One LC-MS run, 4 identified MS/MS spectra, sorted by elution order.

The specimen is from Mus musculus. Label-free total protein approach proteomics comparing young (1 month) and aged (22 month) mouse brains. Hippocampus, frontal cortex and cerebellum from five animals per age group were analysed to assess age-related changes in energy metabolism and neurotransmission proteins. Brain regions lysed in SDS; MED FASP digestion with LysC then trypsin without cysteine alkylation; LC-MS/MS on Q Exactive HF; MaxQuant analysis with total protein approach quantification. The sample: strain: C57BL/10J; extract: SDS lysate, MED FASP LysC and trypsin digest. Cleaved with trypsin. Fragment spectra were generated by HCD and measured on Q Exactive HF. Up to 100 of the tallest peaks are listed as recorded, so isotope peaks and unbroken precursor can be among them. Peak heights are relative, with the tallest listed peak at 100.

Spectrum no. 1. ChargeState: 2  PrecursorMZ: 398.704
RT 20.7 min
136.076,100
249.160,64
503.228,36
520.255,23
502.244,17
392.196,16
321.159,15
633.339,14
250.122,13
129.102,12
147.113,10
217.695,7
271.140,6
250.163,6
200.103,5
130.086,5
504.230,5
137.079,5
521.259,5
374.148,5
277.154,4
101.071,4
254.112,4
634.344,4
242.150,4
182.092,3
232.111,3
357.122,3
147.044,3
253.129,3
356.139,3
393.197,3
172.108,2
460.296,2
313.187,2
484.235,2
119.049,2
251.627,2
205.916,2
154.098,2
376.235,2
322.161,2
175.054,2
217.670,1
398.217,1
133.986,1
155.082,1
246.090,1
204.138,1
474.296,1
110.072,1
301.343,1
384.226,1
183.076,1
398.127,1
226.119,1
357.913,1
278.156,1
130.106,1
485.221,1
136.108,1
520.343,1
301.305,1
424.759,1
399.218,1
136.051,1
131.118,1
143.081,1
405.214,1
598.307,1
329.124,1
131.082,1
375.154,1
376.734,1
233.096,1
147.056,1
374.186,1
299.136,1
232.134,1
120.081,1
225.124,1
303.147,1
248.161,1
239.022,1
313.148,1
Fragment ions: [(147.113, "y1+"), (250.122, "y2+"), (321.159, "y3+"), (392.196, "y4+"), (520.255, "y5+"), (633.339, "y6+"), (277.154, "b2+"), (405.214, "b3+"), (129.102, "y1-H2O+"), (130.086, "y1-NH3+"), (232.111, "y2-H2O+"), (233.096, "y2-NH3+"), (303.147, "y3-H2O+"), (374.186, "y4-H2O+"), (503.228, "y5-NH3+"), (249.160, "a2+"), (143.081, "internal-AA"), (172.108, "internal-QA-CO"), (175.054, "internal-AC"), (200.103, "internal-QA"), (242.150, "internal-IQ"), (246.090, "internal-AAC"), (271.140, "internal-QAA"), (313.187, "internal-IQA"), (374.148, "internal-QAAC"), (384.226, "internal-IQAA"), (101.071, "imm(Q)"), (136.076, "imm(Y)"), (130.106, "y1-H2O+ M+1"), (137.079, "imm(Y) M+1"), (250.163, "a2+ M+1"), (278.156, "b2+ M+1"), (322.161, "y3+ M+1"), (375.154, "internal-QAAC M+1"), (393.197, "y4+ M+1"), (504.230, "y5-NH3+ M+1"), (521.259, "y5+ M+1"), (634.344, "y6+ M+1")]
Candidate: YIQAACK (prob. 0.99)
Residues the ladder does not order: none

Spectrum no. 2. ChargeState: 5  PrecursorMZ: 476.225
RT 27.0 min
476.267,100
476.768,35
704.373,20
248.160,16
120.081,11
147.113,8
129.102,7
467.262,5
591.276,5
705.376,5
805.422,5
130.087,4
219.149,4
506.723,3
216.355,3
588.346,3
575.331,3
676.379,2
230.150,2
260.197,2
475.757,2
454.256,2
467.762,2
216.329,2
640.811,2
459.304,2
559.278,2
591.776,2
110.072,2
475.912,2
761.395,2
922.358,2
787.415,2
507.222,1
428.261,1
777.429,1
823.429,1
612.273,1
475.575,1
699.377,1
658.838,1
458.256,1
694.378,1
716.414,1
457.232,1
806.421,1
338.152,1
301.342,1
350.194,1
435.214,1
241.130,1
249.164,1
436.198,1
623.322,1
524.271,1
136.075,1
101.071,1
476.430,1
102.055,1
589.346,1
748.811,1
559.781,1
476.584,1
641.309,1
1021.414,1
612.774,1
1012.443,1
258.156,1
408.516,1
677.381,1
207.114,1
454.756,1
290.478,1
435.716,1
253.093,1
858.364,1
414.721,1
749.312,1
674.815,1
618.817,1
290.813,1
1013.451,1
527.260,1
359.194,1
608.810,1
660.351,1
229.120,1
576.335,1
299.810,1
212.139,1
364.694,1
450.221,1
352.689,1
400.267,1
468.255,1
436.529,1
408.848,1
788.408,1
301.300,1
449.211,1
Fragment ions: [(147.113, "y1+"), (459.304, "y4+"), (588.346, "y5+"), (716.414, "y6+"), (527.260, "y9++"), (457.232, "b3+"), (229.120, "b3++"), (449.211, "b7++"), (299.810, "b7+++"), (1012.443, "b8+"), (506.723, "b8++"), (338.152, "b8+++"), (612.273, "b10++"), (408.516, "b10+++"), (129.102, "y1-H2O+"), (130.087, "y1-NH3+"), (699.377, "y6-NH3+"), (350.194, "y6-NH3++"), (674.815, "y12-NH3++"), (748.811, "b13-H2O++"), (101.071, "imm(Q)"), (102.055, "imm(E)"), (110.072, "imm(H)"), (120.081, "imm(F)"), (136.075, "imm(Y)"), (408.848, "b10+++ M+1"), (507.222, "b8++ M+1"), (589.346, "y5+ M+1"), (612.774, "b10++ M+1"), (749.312, "b13-H2O++ M+1"), (1013.451, "b8+ M+1")]
Candidate: YRHVCTHDPNTCSFQEGRVK (prob. 0.99)
Species: Mus musculus; Residues the ladder does not order: Y1-H3, V4-H7, P9-N10, C12-F14, G17-V19

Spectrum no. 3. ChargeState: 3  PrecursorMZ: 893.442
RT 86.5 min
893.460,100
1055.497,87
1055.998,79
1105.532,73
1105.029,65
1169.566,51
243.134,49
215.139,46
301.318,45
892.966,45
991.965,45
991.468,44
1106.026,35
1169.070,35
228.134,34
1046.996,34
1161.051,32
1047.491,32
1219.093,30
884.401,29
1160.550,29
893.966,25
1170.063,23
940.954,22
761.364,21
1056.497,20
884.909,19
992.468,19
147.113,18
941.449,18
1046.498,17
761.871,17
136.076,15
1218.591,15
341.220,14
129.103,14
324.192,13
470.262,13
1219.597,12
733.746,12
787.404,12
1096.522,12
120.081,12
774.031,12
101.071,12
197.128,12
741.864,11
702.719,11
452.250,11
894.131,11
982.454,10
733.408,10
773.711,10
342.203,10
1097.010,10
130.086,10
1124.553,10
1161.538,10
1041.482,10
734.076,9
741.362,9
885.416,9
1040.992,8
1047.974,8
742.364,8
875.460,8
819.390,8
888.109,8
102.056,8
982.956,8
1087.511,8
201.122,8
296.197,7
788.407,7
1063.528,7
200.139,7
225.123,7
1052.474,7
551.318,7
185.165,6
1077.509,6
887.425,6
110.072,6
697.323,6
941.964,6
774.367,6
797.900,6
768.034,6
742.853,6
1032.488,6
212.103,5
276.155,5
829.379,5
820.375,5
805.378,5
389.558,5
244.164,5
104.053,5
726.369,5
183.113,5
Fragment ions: [(147.113, "y1+"), (276.155, "y2+"), (761.364, "y12++"), (884.401, "y14++"), (940.954, "y15++"), (991.468, "y16++"), (1055.497, "y17++"), (1105.029, "y18++"), (1169.070, "y19++"), (1218.591, "y20++"), (243.134, "b2+"), (342.203, "b3+"), (470.262, "b4+"), (129.103, "y1-H2O+"), (130.086, "y1-NH3+"), (982.454, "y16-H2O++"), (1046.498, "y17-H2O++"), (1096.522, "y18-NH3++"), (1160.550, "y19-NH3++"), (225.123, "b2-H2O+"), (324.192, "b3-H2O+"), (452.250, "b4-H2O+"), (551.318, "b5-H2O+"), (102.056, "a1+"), (215.139, "a2+"), (200.139, "internal-VQ-CO"), (228.134, "internal-VQ"), (341.220, "internal-LVQ"), (101.071, "imm(Q)"), (104.053, "imm(M)"), (761.871, "y12++ M+1"), (884.909, "y14++ M+1"), (885.416, "y14++ M+2"), (941.449, "y15++ M+1"), (982.956, "y16-H2O++ M+1"), (991.965, "y16++ M+1"), (992.468, "y16++ M+2"), (1046.996, "y17-H2O++ M+1"), (1047.491, "y17-H2O++ M+2"), (1055.998, "y17++ M+1"), (1056.497, "y17++ M+2"), (1105.532, "y18++ M+1"), (1106.026, "y18++ M+2"), (1161.051, "y19-NH3++ M+1"), (1169.566, "y19++ M+1"), (1170.063, "y19++ M+2"), (1219.093, "y20++ M+1"), (1219.597, "y20++ M+2")]
Candidate: ELVQVQTLMDNMTLERERESEK (prob. 0.90)
Species: Mus musculus; Residues the ladder does not order: E1-L2, M9-D10, N11-S20

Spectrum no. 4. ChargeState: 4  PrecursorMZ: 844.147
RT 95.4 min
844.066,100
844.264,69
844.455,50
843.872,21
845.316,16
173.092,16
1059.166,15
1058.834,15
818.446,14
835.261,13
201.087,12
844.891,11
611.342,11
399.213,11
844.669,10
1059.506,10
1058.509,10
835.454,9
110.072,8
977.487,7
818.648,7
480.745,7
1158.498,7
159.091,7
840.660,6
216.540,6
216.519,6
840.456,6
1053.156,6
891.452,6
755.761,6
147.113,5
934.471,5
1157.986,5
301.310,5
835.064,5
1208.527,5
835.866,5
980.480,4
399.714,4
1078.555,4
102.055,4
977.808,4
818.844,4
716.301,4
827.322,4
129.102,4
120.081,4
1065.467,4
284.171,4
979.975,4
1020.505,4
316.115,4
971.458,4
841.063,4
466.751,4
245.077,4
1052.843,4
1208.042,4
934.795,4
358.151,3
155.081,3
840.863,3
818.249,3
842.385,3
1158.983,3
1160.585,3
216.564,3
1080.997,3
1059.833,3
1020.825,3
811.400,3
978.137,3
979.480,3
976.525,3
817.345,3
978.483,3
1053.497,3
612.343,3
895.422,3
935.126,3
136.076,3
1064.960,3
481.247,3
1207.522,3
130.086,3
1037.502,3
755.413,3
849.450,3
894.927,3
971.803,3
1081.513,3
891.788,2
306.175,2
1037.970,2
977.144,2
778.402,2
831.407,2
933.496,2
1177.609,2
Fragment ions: [(147.113, "y1+"), (284.171, "y2+"), (849.450, "y7+"), (894.927, "y15++"), (1037.502, "y18++"), (1080.997, "y19++"), (977.144, "y25+++"), (1058.509, "y27+++"), (201.087, "b2+"), (316.115, "b3+"), (842.385, "b22+++"), (129.102, "y1-H2O+"), (130.086, "y1-NH3+"), (971.458, "y17-NH3++"), (173.092, "a2+"), (102.055, "imm(E)"), (110.072, "imm(H)"), (120.081, "imm(F)"), (895.422, "y15++ M+1"), (977.487, "y25+++ M+1")]
Candidate: AEDEEELQRISDGINMNSHQEVFASLFHK (prob. 0.90)
Species: Mus musculus; Residues the ladder does not order: A1-E2, E5-I10, D12-I14, N15-V22, F23-F27